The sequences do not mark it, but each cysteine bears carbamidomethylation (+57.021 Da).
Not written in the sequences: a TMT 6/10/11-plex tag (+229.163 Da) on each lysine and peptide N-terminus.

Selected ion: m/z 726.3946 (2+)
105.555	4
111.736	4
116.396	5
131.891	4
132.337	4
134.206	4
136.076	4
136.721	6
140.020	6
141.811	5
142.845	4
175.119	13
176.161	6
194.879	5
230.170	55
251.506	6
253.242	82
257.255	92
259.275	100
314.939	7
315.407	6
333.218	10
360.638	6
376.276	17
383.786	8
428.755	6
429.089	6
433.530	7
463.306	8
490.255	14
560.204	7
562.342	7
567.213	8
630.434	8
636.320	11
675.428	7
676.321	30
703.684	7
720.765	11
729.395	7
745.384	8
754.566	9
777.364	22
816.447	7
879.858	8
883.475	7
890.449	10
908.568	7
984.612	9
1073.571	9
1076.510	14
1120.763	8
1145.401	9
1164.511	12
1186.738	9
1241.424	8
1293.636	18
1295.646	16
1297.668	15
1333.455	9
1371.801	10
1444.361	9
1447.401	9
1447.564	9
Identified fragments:
m/z 376.276: y1 +K
m/z 562.342: y3 +AD
m/z 675.428: y4 +I
m/z 490.255: b2 +ME
m/z 676.321: b4 +AD
m/z 777.364: b5 +T
m/z 890.449: b6 +I
m/z 1076.510: b8 +AD
m/z 1073.571: y8-18
m/z 333.218: a1
m/z 230.170: intact tag
Best candidate: MEADTIADK
Probability correct: 98%
Modified residues: only the fixed ones
Molecular formula: C56[13C]8H108N12[15N]2O21S
Theoretical neutral mass: 1450.7743 Da
Precursor mass error: +0.2 ppm
Explained intensity: 23%
Bonds covered: 5 of 8
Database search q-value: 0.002
Taxon: Mytilus galloprovincialis
Neutral mass: 1450.775 Da
Order not fixed by the main ion series: M1-E2, A3-D4, A7-D8

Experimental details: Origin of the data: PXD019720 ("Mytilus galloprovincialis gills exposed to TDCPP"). This one is from Mytilus galloprovincialis. Experimental condition: run type: fraction series; material: gills; mixed conditions: control, solvent control (acetone) and TDCPP 10 µg/L at 7 and 28 days; extract: high pH reversed-phase peptide fraction; fraction: fraction 2. enzyme=trypsin. The instrument was LTQ Orbitrap Elite.